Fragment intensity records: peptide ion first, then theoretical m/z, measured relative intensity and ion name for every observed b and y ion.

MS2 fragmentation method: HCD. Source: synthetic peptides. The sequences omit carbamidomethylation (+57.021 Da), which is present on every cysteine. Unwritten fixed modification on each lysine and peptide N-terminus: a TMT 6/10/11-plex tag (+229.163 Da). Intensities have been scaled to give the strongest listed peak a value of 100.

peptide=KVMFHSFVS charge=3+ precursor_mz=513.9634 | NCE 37
205.118 | 4 = y2; 294.218 | 2 = b1++; 343.752 | 5 = b2++; 409.272 | 33 = b3++; 482.806 | 100 = b4++; 551.336 | 28 = b5++; 587.428 | 1 = b1; 594.852 | 16 = b6++;
817.537 | 2 = b3; 964.605 | 3 = b4

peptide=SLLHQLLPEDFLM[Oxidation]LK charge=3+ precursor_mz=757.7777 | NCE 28
318.701 | 1 = y3++; 340.718 | 10 = b4++; 376.276 | 18 = y1; 404.748 | 100 = b5++; 430.286 | 3 = b2; 461.290 | 81 = b6++; 489.360 | 14 = y2; 517.832 | 32 = b7++;
543.370 | 10 = b3; 619.339 | 21 = y8++; 630.879 | 3 = b9++; 636.395 | 14 = y3; 675.881 | 3 = y9++; 680.429 | 15 = b4; 688.393 | 10 = b10++; 749.479 | 8 = y4;
761.927 | 7 = b11++; 808.488 | 8 = b5; 818.469 | 6 = b12++; 891.987 | 3 = b13++; 896.548 | 8 = y5; 921.572 | 14 = b6; 1011.575 | 8 = y6; 1034.656 | 26 = b7;
1140.617 | 3 = y7; 1237.670 | 46 = y8; 1350.754 | 4 = y9; 1463.838 | 1 = y10

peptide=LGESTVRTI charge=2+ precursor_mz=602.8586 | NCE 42
132.102 | 13 = y1; 233.150 | 33 = y2; 343.254 | 50 = b1; 389.251 | 14 = y3; 400.276 | 23 = b2; 486.787 | 49 = b7++; 488.319 | 12 = y4; 529.318 | 69 = b3;
537.311 | 16 = b8++; 589.367 | 9 = y5; 616.350 | 54 = b4; 676.399 | 41 = y6; 717.398 | 100 = b5; 805.441 | 5 = y7; 816.466 | 31 = b6; 862.463 | 60 = y8

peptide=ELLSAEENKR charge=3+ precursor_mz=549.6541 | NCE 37
175.119 | 68 = y1; 266.692 | 12 = y2++; 323.714 | 65 = y3++; 359.213 | 71 = b1; 388.235 | 100 = y4++; 452.756 | 5 = y5++; 472.297 | 82 = b2; 488.275 | 7 = y6++;
531.791 | 23 = y7++; 532.377 | 3 = y2; 585.381 | 66 = b3; 588.333 | 31 = y8++; 644.875 | 62 = y9++; 646.420 | 8 = y3; 672.413 | 63 = b4; 736.922 | 59 = b9++;
743.450 | 46 = b5; 775.462 | 9 = y4; 872.493 | 46 = b6; 904.505 | 8 = y5; 975.542 | 10 = y6; 1001.535 | 18 = b7; 1062.574 | 24 = y7; 1115.578 | 6 = b8;
1175.658 | 8 = y8; 1288.742 | 3 = y9

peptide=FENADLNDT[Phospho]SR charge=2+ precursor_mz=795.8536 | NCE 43
175.119 | 74 = y1; 262.151 | 55 = y2; 377.239 | 49 = b1; 506.281 | 51 = b2; 620.324 | 46 = b3; 691.361 | 19 = b4; 806.388 | 100 = b5; 919.472 | 5 = b6;
1033.515 | 5 = b7

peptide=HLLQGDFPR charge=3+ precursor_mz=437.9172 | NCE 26
175.119 | 5 = y1; 184.118 | 4 = b1++; 210.124 | 1 = y3++; 240.660 | 18 = b2++; 272.172 | 17 = y2; 297.202 | 13 = b3++; 360.177 | 5 = y6++; 361.232 | 15 = b4++;
367.229 | 69 = b1; 389.742 | 3 = b5++; 416.719 | 2 = y7++; 419.240 | 36 = y3; 447.256 | 6 = b6++; 480.313 | 100 = b2; 534.267 | 9 = y4; 591.289 | 72 = y5;
593.397 | 46 = b3; 719.347 | 66 = y6; 832.431 | 6 = y7; 893.504 | 1 = b6

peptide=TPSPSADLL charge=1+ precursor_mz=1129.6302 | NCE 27
331.218 | 58 = b1; 515.303 | 47 = b3; 615.335 | 35 = y6; 699.387 | 11 = b5; 702.367 | 4 = y7; 770.425 | 17 = b6; 799.420 | 94 = y8; 885.452 | 100 = b7;
998.536 | 35 = b8

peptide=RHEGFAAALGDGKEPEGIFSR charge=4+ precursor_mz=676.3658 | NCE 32
175.119 | 15 = y1; 262.169 | 6 = b2++; 326.690 | 11 = b3++; 355.201 | 4 = b4++; 386.271 | 4 = b1; 403.214 | 4 = y7++; 409.219 | 4 = y3; 428.735 | 11 = b5++;
450.252 | 8 = y10+++; 464.254 | 24 = b6++; 499.772 | 27 = b7++; 535.291 | 43 = b8++; 579.325 | 15 = y5; 590.333 | 13 = b13+++; 591.833 | 30 = b9++; 616.334 | 3 = y16+++;
620.343 | 9 = b10++; 633.348 | 47 = b14+++; 646.364 | 7 = y9++; 652.373 | 6 = b3; 665.356 | 7 = y17+++; 674.875 | 100 = y10++; 677.857 | 70 = b11++; 708.367 | 5 = y6;
708.713 | 20 = b16+++; 727.720 | 16 = b17+++; 760.899 | 57 = y12++; 765.415 | 15 = b18+++; 805.420 | 33 = y7; 814.437 | 9 = b19+++; 817.441 | 38 = y13++; 843.448 | 13 = b20+++;
852.960 | 38 = y14++; 856.463 | 6 = b5; 888.478 | 24 = y15++; 923.997 | 12 = y16++; 927.500 | 6 = b6; 934.463 | 12 = y8; 997.531 | 6 = y17++; 1026.042 | 9 = y18++;
1091.076 | 5 = b17++

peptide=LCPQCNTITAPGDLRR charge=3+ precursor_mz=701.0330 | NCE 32
175.119 | 77 = y1; 222.656 | 100 = y3++; 343.254 | 32 = b1; 357.206 | 46 = y6++; 392.725 | 21 = y7++; 443.249 | 10 = y8++; 444.304 | 21 = y3; 499.791 | 11 = y9++;
503.285 | 79 = b2; 550.315 | 8 = y10++; 600.338 | 7 = b3; 616.353 | 7 = y5; 713.405 | 50 = y6; 728.396 | 58 = b4; 784.442 | 22 = y7; 799.907 | 23 = y14++;
879.922 | 23 = y15++; 885.490 | 40 = y8; 888.427 | 30 = b5; 963.990 | 31 = b15++; 998.574 | 12 = y9; 1002.470 | 20 = b6; 1103.518 | 34 = b7; 1216.602 | 12 = b8;
1317.649 | 8 = b9; 1388.686 | 6 = b10; 1657.788 | 11 = b13